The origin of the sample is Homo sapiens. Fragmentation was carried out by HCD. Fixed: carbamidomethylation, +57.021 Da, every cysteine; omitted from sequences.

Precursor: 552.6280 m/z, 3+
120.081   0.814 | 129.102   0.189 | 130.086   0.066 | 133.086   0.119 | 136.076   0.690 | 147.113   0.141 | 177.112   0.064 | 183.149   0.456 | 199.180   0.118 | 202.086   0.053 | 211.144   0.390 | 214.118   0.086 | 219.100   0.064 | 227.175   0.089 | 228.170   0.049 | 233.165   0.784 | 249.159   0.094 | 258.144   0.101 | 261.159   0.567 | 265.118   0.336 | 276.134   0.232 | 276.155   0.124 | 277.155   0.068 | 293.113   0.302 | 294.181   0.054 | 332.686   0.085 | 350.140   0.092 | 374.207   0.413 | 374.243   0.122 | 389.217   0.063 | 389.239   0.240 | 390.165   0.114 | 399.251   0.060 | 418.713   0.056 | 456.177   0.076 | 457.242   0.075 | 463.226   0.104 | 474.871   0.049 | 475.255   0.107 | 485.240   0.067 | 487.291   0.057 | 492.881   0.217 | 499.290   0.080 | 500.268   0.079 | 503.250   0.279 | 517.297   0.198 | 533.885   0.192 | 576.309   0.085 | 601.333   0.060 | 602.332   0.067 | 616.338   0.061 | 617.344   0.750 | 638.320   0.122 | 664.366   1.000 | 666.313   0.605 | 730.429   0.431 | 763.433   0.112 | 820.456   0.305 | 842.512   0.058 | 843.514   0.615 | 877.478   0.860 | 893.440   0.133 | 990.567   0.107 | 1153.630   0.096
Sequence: YEPIYLGGVFQLEK
Match probability: 99%
Chemical formula: C80H118N16O22
Calculated monoisotopic mass: 1654.8607 Da
Precursor error: +0.9 ppm
Bond coverage: 12 of 13
From protein: Tumor necrosis factor (TNF, P01375)
Precursor neutral mass: 1654.862 Da
Marked peaks: y5 (664.366); y8 (877.478); imm(F) (120.081); imm(Y) (136.076); b5 (666.313); int. PI-CO (183.149); int. PIY (374.207); int. PI (211.144); a2 (265.118); y7 (820.456); b2 (293.113); b4 (503.250); y3 (389.239); int. FQ (276.134); y4 (517.297); y1-H2O (129.102); y1 (147.113); b8 (893.440); y2 (276.155); a5 (638.320); b3 (390.165); y6 (763.433); y9 (990.567); a4 (475.255); y2-H2O (258.144); y10 (1153.630); int. IY-CO (249.159); int. GGV (214.118); y5^2 (332.686); y4-H2O (499.290); y4-NH3 (500.268); int. IY (277.155); b4-H2O (485.240); y1-NH3 (130.086); int. FQL (389.217); int. PIYLGG (601.333); int. PIYL (487.291)